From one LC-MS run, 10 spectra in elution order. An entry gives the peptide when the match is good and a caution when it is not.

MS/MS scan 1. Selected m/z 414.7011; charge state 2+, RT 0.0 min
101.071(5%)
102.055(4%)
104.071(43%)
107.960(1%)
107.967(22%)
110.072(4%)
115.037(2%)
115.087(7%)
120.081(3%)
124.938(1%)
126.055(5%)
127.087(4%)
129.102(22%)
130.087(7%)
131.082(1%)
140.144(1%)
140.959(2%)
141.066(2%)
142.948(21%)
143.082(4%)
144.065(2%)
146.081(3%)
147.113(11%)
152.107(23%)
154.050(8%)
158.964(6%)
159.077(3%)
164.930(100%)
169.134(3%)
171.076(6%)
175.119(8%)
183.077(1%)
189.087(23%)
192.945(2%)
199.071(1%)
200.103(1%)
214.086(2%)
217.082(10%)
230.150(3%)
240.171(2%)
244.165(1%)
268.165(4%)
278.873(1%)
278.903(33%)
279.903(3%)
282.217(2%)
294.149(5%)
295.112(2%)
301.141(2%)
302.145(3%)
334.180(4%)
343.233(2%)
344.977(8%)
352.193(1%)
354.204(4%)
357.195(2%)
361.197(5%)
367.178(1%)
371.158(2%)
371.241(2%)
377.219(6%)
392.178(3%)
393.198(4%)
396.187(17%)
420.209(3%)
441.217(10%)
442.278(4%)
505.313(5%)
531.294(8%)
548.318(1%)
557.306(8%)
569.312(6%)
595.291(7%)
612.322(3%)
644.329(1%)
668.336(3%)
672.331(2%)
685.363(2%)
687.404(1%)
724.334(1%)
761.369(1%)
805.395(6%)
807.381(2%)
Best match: unidentified
Precursor neutral mass: 827.388 Da

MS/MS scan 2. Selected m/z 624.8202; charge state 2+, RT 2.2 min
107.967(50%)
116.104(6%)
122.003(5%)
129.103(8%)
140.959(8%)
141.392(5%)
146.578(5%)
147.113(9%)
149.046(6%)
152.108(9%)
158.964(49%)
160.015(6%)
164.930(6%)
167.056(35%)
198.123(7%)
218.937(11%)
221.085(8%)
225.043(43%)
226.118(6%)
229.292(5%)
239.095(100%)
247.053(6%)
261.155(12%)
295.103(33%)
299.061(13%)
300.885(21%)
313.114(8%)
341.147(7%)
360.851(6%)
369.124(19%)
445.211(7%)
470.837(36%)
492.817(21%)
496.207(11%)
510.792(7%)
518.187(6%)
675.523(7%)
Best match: no peptide assigned
Precursor neutral mass: 1247.626 Da

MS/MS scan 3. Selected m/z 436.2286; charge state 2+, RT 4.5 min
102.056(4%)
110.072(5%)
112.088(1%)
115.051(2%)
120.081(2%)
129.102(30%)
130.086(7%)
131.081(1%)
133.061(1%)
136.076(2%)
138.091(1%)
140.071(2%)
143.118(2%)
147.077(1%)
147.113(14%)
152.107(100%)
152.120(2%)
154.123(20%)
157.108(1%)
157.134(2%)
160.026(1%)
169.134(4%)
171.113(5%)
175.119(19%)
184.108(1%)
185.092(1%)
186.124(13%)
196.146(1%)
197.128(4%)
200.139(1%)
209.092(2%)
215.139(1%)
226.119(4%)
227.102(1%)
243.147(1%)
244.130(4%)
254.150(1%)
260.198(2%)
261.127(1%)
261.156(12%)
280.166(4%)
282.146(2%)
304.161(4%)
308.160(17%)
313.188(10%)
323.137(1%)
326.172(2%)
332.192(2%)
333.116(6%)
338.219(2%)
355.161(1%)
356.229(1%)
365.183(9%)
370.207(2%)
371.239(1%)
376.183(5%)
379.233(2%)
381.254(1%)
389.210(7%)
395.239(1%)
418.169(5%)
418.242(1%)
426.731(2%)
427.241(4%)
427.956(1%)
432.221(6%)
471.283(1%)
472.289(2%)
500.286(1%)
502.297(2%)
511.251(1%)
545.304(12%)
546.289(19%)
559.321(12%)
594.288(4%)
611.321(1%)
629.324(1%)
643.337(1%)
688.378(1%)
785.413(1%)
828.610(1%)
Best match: EK[Crotonyl]GLDNK, more likely than not
Precursor neutral mass: 870.443 Da
Annotated peaks:
  129.102 y1-H2O
  546.289 y5
  308.160 b2-H2O
  147.113 y1
  261.156 y2
  365.183 b3-H2O
  130.086 y1-NH3
  376.183 y3
  102.056 a1
  244.130 y2-NH3
  326.172 b2
  243.147 y2-H2O

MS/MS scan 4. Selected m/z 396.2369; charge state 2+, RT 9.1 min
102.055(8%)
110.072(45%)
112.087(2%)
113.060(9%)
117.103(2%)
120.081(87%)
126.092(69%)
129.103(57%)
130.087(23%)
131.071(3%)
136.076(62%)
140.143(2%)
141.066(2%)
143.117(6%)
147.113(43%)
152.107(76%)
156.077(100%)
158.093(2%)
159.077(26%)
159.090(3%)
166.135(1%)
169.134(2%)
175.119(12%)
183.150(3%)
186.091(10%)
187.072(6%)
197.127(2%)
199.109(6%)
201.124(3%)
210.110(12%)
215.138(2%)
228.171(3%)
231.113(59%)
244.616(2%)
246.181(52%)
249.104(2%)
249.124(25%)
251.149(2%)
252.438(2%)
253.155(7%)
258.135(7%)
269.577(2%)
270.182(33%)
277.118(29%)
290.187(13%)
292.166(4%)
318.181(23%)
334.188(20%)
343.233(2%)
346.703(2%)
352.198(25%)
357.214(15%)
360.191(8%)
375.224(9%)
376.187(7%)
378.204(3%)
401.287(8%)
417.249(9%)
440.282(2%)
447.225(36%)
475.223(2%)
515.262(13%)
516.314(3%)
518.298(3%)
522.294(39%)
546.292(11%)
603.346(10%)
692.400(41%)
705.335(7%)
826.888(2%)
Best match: no reliable match
Precursor neutral mass: 790.459 Da

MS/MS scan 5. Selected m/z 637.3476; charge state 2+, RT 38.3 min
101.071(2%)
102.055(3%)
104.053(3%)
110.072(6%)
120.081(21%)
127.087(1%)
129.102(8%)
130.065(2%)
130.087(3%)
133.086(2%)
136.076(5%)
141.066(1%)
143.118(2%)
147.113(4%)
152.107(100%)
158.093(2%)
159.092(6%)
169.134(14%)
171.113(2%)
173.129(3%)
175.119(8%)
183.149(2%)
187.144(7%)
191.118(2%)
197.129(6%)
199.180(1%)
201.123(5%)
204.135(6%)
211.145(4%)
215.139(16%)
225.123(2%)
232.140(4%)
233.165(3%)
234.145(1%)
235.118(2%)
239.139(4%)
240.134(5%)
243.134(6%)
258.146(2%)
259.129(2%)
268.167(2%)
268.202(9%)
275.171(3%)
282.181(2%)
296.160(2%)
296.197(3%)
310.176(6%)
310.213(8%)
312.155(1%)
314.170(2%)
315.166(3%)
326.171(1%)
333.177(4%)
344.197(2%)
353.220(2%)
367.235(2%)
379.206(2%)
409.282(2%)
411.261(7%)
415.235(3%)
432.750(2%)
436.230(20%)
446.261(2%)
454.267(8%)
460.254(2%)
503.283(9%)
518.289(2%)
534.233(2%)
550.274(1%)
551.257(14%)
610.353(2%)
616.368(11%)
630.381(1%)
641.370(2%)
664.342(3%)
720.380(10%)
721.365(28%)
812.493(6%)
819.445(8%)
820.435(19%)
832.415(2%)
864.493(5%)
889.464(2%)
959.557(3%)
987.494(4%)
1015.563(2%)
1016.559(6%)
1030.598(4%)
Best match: none found
Precursor neutral mass: 1272.681 Da

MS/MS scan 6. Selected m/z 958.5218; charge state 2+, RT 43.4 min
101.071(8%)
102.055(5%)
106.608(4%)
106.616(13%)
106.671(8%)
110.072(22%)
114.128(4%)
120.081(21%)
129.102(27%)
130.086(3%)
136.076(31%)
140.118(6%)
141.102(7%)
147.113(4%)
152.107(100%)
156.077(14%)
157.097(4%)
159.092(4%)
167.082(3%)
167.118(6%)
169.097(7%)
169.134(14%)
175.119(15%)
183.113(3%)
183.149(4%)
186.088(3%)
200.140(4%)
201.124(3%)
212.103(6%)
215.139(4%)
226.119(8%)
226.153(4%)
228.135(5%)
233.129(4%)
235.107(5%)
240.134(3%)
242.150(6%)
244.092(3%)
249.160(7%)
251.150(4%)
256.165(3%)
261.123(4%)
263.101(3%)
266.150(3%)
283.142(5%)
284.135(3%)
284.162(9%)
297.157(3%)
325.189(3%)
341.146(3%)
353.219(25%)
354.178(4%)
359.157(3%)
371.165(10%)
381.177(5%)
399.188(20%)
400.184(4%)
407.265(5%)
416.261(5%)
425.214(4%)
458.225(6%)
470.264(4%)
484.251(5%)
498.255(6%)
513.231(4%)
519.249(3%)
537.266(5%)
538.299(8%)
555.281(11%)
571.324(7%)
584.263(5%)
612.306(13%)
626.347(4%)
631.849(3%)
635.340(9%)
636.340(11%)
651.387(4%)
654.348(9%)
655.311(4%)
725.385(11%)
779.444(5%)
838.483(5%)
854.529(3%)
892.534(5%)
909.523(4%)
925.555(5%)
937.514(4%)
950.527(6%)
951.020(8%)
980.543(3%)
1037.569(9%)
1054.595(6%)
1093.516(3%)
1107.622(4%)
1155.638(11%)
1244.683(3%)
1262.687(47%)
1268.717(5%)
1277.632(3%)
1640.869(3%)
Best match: unidentified
Precursor neutral mass: 1915.029 Da

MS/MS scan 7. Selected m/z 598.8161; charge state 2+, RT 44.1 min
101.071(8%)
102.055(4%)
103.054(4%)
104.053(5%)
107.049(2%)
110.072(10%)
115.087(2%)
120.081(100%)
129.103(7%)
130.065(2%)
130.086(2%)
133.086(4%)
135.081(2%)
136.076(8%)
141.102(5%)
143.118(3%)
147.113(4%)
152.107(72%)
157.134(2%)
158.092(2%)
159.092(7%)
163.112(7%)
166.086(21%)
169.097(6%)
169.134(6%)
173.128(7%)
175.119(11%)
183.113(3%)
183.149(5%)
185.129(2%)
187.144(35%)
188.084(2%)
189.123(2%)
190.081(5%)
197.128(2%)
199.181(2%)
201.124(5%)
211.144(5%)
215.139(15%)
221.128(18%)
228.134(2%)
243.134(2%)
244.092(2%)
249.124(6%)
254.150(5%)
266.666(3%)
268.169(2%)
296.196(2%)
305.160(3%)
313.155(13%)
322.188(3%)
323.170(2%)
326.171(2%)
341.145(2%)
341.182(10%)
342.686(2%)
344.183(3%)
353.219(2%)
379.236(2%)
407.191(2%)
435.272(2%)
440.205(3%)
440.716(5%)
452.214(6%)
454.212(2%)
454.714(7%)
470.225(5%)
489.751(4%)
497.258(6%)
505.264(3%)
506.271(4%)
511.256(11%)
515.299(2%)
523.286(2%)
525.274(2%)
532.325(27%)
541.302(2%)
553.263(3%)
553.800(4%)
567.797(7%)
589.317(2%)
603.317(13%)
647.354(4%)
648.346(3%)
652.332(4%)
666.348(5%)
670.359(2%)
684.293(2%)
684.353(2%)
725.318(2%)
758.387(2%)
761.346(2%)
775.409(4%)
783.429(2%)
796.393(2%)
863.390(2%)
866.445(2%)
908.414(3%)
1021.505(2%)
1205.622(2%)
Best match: unidentified
Precursor neutral mass: 1195.618 Da

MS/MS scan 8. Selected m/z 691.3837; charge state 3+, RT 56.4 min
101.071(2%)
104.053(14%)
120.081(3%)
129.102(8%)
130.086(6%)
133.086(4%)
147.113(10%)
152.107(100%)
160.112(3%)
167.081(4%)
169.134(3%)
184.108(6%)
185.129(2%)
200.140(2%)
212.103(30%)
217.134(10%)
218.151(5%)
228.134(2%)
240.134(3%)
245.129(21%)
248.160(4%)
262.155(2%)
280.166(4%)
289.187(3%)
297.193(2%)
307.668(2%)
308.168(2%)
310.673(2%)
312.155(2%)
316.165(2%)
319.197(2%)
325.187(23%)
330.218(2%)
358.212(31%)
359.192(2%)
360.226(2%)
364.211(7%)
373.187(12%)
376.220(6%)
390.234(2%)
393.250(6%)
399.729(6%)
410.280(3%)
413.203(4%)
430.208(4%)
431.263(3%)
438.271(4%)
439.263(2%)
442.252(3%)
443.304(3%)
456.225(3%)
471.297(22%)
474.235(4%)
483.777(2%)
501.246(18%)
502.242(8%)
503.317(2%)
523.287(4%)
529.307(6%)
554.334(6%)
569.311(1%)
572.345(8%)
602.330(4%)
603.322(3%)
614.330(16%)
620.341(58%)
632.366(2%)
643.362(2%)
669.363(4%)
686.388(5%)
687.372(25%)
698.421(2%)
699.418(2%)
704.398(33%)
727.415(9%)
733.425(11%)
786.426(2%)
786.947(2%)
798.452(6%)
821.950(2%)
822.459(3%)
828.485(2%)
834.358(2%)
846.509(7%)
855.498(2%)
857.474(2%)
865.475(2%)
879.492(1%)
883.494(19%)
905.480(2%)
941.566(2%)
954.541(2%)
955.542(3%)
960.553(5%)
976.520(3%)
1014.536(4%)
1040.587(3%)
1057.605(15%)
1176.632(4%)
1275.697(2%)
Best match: QYDINEAIALLK[Crotonyl]ELATAK, highly likely
Molecular formula: C94H154N22O30; Calculated mass: 2071.1201 Da; Mass error: +4.4 ppm; Matched intensity: 8%; From protein: Large ribosomal subunit protein uL1 (rplA, P0A7L2); Precursor neutral mass: 2071.129 Da
Annotated peaks:
  147.113 y1
  129.102 y1-H2O
  130.086 y1-NH3
  554.334 y10-H2O²⁺
  218.151 y2
  319.197 y3
  828.485 y7
  200.140 y2-H2O
  308.168 y6-NH3²⁺
  941.566 y8
  101.071 a1
  632.366 y6
  390.234 y4
  503.317 y5
  834.358 b7

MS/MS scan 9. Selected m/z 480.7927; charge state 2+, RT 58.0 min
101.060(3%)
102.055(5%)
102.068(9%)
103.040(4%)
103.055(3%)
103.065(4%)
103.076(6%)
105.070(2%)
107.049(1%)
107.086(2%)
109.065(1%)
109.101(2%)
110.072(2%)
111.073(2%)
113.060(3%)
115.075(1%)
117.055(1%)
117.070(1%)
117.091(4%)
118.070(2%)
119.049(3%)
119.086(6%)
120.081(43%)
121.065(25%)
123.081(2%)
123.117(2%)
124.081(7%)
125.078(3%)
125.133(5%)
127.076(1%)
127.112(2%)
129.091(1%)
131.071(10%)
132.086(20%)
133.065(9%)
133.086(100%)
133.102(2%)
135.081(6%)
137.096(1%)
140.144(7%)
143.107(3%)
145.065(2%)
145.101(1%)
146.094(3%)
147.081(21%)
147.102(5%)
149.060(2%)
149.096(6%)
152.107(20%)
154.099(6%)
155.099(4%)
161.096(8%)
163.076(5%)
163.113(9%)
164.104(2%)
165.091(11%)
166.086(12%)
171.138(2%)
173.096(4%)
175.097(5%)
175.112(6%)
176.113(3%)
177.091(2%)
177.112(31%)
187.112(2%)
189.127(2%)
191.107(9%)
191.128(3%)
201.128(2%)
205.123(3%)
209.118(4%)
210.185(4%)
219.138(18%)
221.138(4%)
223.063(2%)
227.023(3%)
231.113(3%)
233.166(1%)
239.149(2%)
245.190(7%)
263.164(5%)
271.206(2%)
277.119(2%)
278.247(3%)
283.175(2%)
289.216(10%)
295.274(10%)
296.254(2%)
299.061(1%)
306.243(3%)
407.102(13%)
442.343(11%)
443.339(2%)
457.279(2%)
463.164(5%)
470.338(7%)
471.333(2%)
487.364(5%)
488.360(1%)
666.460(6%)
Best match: unidentified
Precursor neutral mass: 959.571 Da

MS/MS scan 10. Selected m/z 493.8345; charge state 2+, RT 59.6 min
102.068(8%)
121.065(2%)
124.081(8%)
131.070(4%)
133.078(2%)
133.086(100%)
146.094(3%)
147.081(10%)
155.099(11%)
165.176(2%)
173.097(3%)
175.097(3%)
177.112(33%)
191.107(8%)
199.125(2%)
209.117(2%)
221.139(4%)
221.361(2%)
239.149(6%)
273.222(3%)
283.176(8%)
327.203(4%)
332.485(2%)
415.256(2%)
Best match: unknown
Precursor neutral mass: 985.654 Da

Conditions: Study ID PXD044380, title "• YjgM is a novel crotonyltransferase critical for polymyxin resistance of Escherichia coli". The analysed material came from Escherichia coli. The study asks whether lysine crotonylation occurs in Escherichia coli and how the crotonyltransferase YjgM affects polymyxin resistance through crotonylation of PmrA. Crotonylated peptides were enriched from whole-cell protein digests and analysed by LC-MS/MS. Only one wild-type run is deposited here. The sample: material: whole-cell protein; genotype: wild type; extract: crotonyl-lysine peptide enrichment. Proteolytic enzyme: trypsin. Spectra were recorded on Q Exactive using HCD fragmentation.